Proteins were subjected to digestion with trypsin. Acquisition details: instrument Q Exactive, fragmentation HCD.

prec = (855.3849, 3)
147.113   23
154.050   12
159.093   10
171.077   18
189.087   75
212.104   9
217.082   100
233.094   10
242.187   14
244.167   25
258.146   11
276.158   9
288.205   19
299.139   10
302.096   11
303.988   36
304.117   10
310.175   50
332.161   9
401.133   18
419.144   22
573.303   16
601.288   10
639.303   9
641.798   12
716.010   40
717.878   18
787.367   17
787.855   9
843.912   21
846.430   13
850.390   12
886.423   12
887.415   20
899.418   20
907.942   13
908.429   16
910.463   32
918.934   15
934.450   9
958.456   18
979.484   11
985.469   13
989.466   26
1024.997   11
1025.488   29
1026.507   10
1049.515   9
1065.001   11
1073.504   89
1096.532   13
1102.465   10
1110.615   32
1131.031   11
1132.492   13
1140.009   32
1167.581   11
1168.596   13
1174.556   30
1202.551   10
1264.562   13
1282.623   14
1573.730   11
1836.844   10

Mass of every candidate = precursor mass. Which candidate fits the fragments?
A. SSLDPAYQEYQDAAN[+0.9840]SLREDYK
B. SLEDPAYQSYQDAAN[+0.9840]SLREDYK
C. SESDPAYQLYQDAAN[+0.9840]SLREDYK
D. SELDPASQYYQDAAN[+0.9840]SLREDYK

The answer is C. Matches among the b and y ions: 9 for A, 9 for B, 19 for C and 11 for D.

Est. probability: 99%
Peak labels: 147.113 [y1] | 310.175 [y2] | 910.463 [y7] | 1025.488 [y8] | 1096.532 [y9] | 1167.581 [y10] | 1282.623 [y11] | 641.798 [y11(2+)] | 1573.730 [y13] | 787.367 [y13(2+)] | 843.912 [y14(2+)] | 907.942 [y15(2+)] | 989.466 [y16(2+)] | 1024.997 [y17(2+)] | 1073.504 [y18(2+)] | 1131.031 [y19(2+)] | 1174.556 [y20(2+)] | 217.082 [b2] | 304.117 [b3] | 419.144 [b4] | 899.418 [y15-NH3(2+)] | 1065.001 [y18-NH3(2+)] | 401.133 [b4-H2O] | 1264.562 [b11-H2O] | 189.087 [a2] | 332.161 [internal-PAY]